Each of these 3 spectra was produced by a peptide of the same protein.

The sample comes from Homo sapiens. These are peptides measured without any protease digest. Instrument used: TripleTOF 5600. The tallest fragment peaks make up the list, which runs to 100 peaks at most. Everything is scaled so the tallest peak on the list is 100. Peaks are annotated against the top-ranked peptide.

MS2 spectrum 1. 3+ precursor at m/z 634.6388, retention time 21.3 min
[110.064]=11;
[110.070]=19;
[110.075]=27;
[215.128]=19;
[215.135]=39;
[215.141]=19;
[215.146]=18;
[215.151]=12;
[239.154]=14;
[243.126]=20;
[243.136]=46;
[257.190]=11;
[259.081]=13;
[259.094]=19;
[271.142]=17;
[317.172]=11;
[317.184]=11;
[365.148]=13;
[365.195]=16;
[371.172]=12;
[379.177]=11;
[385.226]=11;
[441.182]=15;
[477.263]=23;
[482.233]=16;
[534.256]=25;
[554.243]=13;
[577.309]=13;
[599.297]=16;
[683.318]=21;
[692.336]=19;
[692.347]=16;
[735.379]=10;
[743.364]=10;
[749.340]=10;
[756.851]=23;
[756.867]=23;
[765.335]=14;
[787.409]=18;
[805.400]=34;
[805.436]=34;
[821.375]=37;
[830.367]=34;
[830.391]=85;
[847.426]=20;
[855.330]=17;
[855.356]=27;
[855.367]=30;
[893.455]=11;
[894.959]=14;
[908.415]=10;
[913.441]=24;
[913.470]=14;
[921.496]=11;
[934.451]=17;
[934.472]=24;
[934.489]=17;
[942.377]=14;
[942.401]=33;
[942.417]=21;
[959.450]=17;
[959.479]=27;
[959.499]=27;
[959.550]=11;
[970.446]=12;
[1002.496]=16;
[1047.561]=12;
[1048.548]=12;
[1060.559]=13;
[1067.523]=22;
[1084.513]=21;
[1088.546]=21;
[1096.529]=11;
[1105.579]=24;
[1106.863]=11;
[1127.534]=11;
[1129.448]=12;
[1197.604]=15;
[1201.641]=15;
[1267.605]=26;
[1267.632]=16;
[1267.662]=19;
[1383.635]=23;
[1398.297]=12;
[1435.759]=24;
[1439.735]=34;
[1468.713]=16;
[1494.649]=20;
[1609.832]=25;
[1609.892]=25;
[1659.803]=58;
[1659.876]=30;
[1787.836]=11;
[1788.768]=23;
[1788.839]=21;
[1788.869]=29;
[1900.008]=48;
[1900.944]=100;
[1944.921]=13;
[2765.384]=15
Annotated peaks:
* 855.367 = y7
* 942.401 = y8 +S
* 692.336 = y12(2+)
* 756.851 = y13(2+) +E
* 1659.803 = y14 +F
* 830.391 = y14(2+)
* 1788.839 = y15 +E
* 243.136 = b2 +LE
* 847.426 = b7
* 1047.561 = b9 +LS
* 1201.641 = b11 +PG
* 1439.735 = b13 +HT
* 259.094 = y2-H2O
* 683.318 = y12-H2O(2+)
* 821.375 = y14-H2O(2+)
* 215.141 = a2
* 379.177 = int(SPGH)
* 554.243 = int(HTWE)
* 110.070 = imm(H)
ID: LEFEARTLSPGHTWEE
Assignment confidence: 0.99

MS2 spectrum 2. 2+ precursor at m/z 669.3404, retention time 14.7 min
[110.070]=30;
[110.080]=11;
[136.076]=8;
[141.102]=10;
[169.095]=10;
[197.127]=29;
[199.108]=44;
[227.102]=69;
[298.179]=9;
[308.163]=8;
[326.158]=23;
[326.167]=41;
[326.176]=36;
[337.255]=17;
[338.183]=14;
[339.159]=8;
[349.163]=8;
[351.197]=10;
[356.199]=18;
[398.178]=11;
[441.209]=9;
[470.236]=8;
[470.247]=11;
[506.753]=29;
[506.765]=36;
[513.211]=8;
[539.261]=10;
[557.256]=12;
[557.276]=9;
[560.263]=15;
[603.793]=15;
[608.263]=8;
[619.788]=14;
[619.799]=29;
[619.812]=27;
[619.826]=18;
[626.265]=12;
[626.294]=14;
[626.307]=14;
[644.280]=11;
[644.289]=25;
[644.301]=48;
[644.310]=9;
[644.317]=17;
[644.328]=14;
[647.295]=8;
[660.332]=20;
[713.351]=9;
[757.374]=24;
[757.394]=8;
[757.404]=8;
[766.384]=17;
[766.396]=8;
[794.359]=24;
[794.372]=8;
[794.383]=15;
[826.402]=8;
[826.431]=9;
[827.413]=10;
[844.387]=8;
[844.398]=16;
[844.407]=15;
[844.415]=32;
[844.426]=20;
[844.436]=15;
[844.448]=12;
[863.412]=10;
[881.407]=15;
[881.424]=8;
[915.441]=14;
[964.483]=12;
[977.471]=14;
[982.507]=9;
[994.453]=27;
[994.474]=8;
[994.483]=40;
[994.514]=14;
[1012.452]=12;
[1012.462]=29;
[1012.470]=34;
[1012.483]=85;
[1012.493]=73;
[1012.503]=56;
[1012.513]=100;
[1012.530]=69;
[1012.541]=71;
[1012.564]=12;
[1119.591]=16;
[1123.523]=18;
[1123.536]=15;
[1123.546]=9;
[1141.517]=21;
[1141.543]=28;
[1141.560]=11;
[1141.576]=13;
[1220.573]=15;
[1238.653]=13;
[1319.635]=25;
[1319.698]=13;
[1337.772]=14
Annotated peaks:
* 356.199 = y3 +HSL
* 470.236 = y4 +N
* 557.276 = y5 +S
* 644.301 = y6 +S
* 757.374 = y7 +L
* 844.415 = y8 +S
* 915.441 = y9 +A
* 1012.503 = y10 +P
* 506.753 = y10(2+)
* 1141.543 = y11 +E
* 619.799 = y12(2+) +P
* 197.127 = b2 +VP
* 326.167 = b3 +E
* 603.793 = b12(2+)
* 338.183 = y3-H2O
* 539.261 = y5-H2O
* 626.294 = y6-H2O
* 826.402 = y8-H2O
* 994.483 = y10-H2O
* 1123.536 = y11-H2O
* 1220.573 = y12-H2O
* 308.163 = b3-H2O
* 964.483 = b10-H2O
* 298.179 = a3
* 660.332 = prec-H2O(2+)
* 110.070 = imm(H)
ID: VPEPASLSSNHSL
Assignment confidence: 0.99

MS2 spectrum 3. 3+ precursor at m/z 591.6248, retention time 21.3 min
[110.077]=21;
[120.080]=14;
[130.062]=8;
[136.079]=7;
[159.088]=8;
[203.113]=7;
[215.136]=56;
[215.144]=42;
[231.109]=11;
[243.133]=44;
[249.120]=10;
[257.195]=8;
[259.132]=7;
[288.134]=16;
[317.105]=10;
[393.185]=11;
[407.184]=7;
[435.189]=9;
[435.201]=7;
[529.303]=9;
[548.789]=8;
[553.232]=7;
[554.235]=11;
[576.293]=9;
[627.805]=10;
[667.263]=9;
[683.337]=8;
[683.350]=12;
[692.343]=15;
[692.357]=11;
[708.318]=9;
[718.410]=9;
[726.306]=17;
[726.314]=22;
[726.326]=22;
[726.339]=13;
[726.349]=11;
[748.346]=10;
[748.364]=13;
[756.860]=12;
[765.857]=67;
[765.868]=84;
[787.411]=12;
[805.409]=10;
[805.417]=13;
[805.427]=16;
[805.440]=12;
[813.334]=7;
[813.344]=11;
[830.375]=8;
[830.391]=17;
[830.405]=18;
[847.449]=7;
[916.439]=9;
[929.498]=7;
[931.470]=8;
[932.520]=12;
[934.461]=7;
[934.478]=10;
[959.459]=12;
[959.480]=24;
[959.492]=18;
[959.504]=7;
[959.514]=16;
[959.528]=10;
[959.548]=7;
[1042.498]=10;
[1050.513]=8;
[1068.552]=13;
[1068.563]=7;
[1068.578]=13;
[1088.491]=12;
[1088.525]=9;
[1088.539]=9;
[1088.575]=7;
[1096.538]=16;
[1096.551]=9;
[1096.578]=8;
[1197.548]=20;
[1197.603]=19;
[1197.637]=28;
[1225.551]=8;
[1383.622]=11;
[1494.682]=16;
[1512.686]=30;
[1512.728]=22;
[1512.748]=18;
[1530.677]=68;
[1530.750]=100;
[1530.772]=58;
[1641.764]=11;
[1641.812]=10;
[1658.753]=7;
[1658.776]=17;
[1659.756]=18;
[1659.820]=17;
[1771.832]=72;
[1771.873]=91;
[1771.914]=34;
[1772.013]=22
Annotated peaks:
* 435.189 = y3 +TWE
* 726.326 = y6 +PGH
* 813.344 = y7 +S
* 407.184 = y7(2+)
* 627.805 = y11(2+)
* 692.343 = y12(2+) +E
* 1530.750 = y13 +F
* 765.868 = y13(2+)
* 1659.756 = y14 +E
* 830.391 = y14(2+)
* 243.133 = b2 +LE
* 554.235 = y4-H2O
* 708.318 = y6-H2O
* 683.337 = y12-H2O(2+)
* 1512.728 = y13-H2O
* 756.860 = y13-H2O(2+)
* 1641.764 = y14-H2O
* 830.405 = b7-NH3
* 215.136 = a2
* 393.185 = int(PGHT)
* 120.080 = imm(F)
ID: LEFEARTLSPGHTWE
Assignment confidence: 0.99

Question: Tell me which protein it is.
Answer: Interleukin-2 receptor subunit beta (IL2RB, P14784).

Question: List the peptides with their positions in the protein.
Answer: LEFEARTLSPGHTWE (165-179), LEFEARTLSPGHTWEE (165-180), VPEPASLSSNHSL (343-355).

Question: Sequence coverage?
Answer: Residues covered: 29; residues in the protein: 551; coverage: 5%.